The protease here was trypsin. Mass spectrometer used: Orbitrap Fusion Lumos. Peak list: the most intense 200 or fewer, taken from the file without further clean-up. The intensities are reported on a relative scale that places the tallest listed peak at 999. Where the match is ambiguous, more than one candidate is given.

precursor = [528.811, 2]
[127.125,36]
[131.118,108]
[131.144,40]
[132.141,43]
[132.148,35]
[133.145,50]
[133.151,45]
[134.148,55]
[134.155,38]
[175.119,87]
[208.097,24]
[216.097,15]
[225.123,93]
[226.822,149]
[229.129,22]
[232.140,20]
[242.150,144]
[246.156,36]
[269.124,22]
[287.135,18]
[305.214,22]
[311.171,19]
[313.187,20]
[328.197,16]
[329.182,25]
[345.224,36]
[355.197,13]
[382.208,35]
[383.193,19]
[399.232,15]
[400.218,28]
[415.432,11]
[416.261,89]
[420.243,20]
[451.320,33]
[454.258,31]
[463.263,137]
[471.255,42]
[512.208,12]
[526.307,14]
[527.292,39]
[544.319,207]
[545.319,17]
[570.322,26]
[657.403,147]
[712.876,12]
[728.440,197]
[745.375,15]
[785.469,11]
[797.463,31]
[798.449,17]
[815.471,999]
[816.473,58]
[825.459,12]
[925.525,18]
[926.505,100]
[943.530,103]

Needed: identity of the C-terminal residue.
R, arginine.

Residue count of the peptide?
The peptide has 10 residues.

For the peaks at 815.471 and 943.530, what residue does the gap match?
Subtraction gives 128.059, which matches the residue mass of glutamine (Q) (128.059).

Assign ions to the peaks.
y(1): 175.119
y(2): 246.156
y(3): 345.224
y(4): 416.261
y(5): 544.319
y(6): 657.403
y(7): 728.440
y(8): 815.471
y(9): 943.530
b(2): 242.150
b(3): 329.182
b(4): 400.218
y(2)-NH3: 229.129
y(3)-NH3: 328.197
y(4)-NH3: 399.232
y(8)-H2O: 797.463
y(8)-NH3: 798.449
y(9)-H2O: 925.525
y(9)-NH3: 926.505
y(9)-H2O^2+: 463.263
b(2)-NH3: 225.123
b(3)-H2O: 311.171
b(4)-H2O: 382.208
b(4)-NH3: 383.193
internal-QS: 216.097
internal-QSA-H2O: 269.124
internal-QSA: 287.135
internal-AIQ: 313.187
tag reporter: 127.125
tag reporter: 131.144
tag reporter: 132.141
tag reporter: 132.148
tag reporter: 133.145
tag reporter: 133.151
tag reporter: 134.148
tag reporter: 134.155
y(5) isotope: 545.319
y(8) isotope: 816.473

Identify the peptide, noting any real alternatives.
IQSAIQAVAR (confident)

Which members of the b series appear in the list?
b2, b3 and b4.

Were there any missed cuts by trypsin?
None present.

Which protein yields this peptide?
Small ribosomal subunit protein uS4A (rpsD1, Q6MJ35), residues 157 to 166.

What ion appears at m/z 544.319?
The signal at m/z 544.319 is annotated y(5): the last 5 residues (QAVAR), charge 1+.